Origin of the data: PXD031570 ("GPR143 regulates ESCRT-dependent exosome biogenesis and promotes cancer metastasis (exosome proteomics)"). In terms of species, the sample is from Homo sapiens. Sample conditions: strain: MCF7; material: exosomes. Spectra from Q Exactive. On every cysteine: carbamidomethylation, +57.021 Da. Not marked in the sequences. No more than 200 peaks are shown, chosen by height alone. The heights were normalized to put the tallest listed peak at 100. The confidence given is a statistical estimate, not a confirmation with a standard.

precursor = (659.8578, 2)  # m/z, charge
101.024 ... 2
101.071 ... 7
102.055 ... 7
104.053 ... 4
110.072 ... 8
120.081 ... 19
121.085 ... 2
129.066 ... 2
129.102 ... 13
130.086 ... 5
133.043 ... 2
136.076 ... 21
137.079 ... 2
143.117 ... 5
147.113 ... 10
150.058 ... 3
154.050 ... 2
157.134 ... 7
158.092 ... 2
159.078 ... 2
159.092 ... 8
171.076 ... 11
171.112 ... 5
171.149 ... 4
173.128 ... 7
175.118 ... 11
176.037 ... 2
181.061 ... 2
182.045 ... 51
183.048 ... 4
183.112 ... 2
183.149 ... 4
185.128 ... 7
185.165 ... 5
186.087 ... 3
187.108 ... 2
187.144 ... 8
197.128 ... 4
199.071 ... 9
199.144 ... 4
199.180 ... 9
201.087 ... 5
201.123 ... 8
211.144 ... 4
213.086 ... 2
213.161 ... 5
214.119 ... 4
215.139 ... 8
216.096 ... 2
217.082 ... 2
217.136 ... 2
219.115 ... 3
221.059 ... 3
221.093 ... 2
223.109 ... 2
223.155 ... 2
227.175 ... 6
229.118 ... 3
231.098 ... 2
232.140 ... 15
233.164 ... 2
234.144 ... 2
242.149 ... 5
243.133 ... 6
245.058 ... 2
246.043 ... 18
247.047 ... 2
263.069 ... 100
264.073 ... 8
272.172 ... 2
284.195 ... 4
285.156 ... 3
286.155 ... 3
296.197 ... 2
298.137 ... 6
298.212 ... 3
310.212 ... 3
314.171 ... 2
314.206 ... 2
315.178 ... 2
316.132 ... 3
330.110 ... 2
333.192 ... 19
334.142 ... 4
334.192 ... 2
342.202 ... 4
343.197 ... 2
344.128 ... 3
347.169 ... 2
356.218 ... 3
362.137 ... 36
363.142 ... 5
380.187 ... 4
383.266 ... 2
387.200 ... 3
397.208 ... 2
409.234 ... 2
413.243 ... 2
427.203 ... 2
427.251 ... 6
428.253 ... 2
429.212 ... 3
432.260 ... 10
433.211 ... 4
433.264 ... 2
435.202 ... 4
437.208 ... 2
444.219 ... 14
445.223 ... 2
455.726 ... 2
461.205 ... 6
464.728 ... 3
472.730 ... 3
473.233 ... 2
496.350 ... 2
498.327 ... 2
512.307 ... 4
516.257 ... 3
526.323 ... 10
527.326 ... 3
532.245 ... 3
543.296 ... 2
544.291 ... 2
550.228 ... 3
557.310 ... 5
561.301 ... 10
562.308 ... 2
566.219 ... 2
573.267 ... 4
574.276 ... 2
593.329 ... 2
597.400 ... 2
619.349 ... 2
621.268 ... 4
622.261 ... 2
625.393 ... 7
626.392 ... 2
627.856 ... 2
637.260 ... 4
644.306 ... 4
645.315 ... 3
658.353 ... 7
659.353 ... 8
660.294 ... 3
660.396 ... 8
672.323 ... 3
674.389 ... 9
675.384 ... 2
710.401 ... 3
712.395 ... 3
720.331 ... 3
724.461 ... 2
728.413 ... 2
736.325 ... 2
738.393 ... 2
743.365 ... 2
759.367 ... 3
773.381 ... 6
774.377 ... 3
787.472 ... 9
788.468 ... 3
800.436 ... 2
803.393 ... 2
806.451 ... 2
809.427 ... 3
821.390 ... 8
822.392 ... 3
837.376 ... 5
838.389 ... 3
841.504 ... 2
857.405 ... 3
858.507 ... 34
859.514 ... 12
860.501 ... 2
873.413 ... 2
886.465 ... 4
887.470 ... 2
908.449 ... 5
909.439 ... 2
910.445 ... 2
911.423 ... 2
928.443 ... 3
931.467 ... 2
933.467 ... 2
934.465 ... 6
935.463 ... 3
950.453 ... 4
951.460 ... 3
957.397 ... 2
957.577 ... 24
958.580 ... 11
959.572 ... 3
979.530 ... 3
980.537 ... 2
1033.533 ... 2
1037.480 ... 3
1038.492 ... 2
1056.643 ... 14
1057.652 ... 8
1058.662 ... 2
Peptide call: DM(ox)VVALLEVWK (confidence 0.99)
Chemical formula: C61H99N13O17S | Mass error: +0.6 ppm | Taxon: Homo sapiens | Order not fixed by the main ion series: D1-M2
Annotation: y1 at 147.113, y2 at 333.192, y3 at 432.260, y4 at 561.301, y5 at 674.389, y6 at 787.472, y7 at 858.507, y8 at 957.577, y9 at 1056.643, b2 at 263.069, b3 at 362.137, b4 at 461.205, b5 at 532.245, y1-18 at 129.102, y1-17 at 130.086, y2-18 at 315.178, y4-18 at 543.296, b2-64 at 199.071, b2-18 at 245.058, b3-64 at 298.137, b3-18 at 344.128, b4-64 at 397.208, a3 at 334.142, a4 at 433.211, p-64(2+) at 627.856, int. VAL at 284.195, int. ALL at 298.212, int. LEV at 342.202, int. LLE at 356.218, int. VVAL at 383.266, int. ALLE at 427.251, imm(E) at 102.055, imm(M) at 104.053, imm(W) at 159.092, b2 iso1 at 264.073, y2 iso1 at 334.192, b3 iso1 at 363.142, int. ALLE iso1 at 428.253, y3 iso1 at 433.264, y4 iso1 at 562.308, y5 iso1 at 675.384, y6 iso1 at 788.468, y7 iso1 at 859.514, y8 iso1 at 958.580, y8 iso2 at 959.572, y9 iso1 at 1057.652, y9 iso2 at 1058.662